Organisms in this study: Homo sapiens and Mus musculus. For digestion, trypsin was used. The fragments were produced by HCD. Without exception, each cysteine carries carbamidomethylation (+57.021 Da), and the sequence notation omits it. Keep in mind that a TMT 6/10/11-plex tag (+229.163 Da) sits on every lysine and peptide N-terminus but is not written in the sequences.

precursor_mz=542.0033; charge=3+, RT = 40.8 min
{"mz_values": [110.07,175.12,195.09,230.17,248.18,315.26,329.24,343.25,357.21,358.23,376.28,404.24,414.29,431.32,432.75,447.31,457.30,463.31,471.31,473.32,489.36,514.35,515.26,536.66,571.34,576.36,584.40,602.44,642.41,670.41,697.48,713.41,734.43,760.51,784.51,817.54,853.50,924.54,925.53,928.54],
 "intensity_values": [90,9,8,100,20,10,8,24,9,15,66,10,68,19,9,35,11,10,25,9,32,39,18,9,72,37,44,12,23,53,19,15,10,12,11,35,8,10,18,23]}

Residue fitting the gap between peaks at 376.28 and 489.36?
The distance between the peaks is 113.08, which fits the residue mass of leucine or isoleucine (L/I), 113.08.

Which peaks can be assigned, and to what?
* 376.28 = y1
* 489.36 = y2
* 602.44 = y3
* 760.51 = y5
* 817.54 = y6
* 329.24 = b1
* 457.30 = b3
* 571.34 = b4
* 670.41 = b5
* 404.24 = b6++
* 432.75 = b7++
* 642.41 = a5
* 110.07 = immonium H
* 230.17 = tag ion

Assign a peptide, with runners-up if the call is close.
  VAGNVHGGTILK (99%)

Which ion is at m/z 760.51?
m/z 760.51 is labelled y5, which refers to the last 5 residues (GTILK), charge 1+.

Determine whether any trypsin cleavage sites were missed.
Missed sites: 0.